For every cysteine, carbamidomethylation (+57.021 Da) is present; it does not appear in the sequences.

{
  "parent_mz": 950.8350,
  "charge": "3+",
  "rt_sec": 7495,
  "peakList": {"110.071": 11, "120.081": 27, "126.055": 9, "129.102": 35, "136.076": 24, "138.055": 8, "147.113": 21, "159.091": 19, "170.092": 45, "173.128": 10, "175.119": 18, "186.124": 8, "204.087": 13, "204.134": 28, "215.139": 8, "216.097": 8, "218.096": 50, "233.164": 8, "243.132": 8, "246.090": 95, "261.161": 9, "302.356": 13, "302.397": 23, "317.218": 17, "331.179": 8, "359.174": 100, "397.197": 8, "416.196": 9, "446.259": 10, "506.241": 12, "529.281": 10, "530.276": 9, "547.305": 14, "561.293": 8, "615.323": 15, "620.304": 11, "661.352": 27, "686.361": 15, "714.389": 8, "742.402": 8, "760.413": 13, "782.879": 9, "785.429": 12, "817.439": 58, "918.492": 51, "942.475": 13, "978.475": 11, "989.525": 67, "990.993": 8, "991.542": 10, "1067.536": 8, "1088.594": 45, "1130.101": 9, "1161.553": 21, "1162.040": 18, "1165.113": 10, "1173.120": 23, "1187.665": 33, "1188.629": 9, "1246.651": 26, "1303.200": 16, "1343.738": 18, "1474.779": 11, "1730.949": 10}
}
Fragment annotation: 120.08 is imm. F, 129.10 is y1-H2O, 147.11 is y1, 186.12 is y2-H2O, 204.13 is y2, 215.14 is int EI-CO, 216.10 is int TN, 218.10 is a2, 233.16 is int LF-CO, 243.13 is int EI, 246.09 is b2, 261.16 is int LF, 317.22 is y3, 331.18 is y6++, 359.17 is b3, 446.26 is y4, 506.24 is b4, 530.28 is y5-NH3, 547.31 is y5, 661.35 is y6, 742.40 is y7-H2O, 760.41 is y7, 782.88 is b16++, 817.44 is y8, 918.49 is y9, 978.48 is b9, 989.53 is y10, 1088.59 is y11, 1173.12 is y25++, 1187.67 is y12, 1246.65 is y26++, 1303.20 is y27++, 1343.74 is y14, 1474.78 is y15, 1730.95 is y18
Best hit: NMLFSGTNIAAGKAMGVVVATGVNTEIGK [confident, 99%]
Formula: C123H208N34O39S2
Calculated monoisotopic mass: 2849.4779 Da
Backbone bonds with an ion: 20 of 28
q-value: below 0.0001
Order not shown by the fragments: N1-M2, S5-I9, G12-A14

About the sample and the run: Organisms in this study: Mus musculus and Rattus norvegicus. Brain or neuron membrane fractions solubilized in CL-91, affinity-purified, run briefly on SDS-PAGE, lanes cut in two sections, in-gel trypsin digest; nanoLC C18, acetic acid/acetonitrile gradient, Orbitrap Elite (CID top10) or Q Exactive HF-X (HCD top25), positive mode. The sample: material: brain membrane fraction; treatment: none (input membranes); method: Q Exactive HF-X, HCD top25. Proteins were digested with trypsin. Fragmentation used: HCD.